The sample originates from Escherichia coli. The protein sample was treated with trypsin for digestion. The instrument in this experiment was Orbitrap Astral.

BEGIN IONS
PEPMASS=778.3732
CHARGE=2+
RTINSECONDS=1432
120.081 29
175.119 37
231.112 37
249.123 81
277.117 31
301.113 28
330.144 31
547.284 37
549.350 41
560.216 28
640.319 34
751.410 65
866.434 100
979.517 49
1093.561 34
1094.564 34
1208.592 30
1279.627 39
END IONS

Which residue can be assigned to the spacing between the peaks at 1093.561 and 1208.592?
Between the peaks lies a gap of 115.031, matching aspartate (D), for which the residue mass is 115.027.

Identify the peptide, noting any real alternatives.
EFADNLDSDFKVR, 99%

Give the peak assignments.
175.12 = y1 +R; 549.35 = y4 +FKV; 751.41 = y6 +SD; 866.43 = y7 +D; 979.52 = y8 +L; 1093.56 = y9 +N; 547.28 = y9(2+); 1208.59 = y10 +D; 1279.63 = y11 +A; 640.32 = y11(2+); 277.12 = b2 +EF; 330.14 = b3-H2O; 249.12 = a2; 301.11 = int. ADN; 120.08 = imm(F); 1094.56 = y9 M+1